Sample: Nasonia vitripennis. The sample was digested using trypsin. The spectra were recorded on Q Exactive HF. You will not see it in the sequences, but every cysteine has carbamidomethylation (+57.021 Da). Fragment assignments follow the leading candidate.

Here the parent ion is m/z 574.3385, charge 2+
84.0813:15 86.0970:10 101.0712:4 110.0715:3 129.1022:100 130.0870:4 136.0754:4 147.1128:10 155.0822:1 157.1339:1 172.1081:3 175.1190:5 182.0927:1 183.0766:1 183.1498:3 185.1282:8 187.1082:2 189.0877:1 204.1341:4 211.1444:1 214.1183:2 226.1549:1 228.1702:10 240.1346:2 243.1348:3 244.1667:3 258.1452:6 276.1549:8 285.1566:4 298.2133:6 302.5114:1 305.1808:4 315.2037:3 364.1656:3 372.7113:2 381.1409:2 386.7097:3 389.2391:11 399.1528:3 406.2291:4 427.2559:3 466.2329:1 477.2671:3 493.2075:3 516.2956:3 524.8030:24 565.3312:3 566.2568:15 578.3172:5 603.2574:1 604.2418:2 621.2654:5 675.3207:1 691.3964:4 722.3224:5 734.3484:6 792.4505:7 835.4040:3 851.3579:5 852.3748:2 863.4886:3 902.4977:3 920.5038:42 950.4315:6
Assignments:
y1 147.1128
y2 204.1341
y3 305.1808
y4 406.2291
y5 477.2671
y6 578.3172
y7 691.3964
y8 792.4505
y9 863.4886
y10 920.5038
y11++ 524.8030
b2 228.1702
y1-H2O 129.1022
y1-NH3 130.0870
y2-NH3 187.1082
y10-H2O 902.4977
b2-NH3 211.1444
prec-H2O++ 565.3312
K-NH3 immonium 84.0813
L/I immonium 86.0970
Rank 1: VKGATLTATTGK - 99%
Formula: C49H90N14O17
Theoretical neutral mass: 1146.6608 Da
Precursor mass error: +1.4 ppm
Matched intensity: 62%
Bonds covered: 11 of 11
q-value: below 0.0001
From protein: Acetylcholinesterase (A0A7M7LV41)
Measured neutral mass: 1146.662 Da
Probably co-isolated: QADTLQEGCK (2+, m/z 575.26): y3 364.1656, y4 493.2075, y5 621.2654, y6 734.3484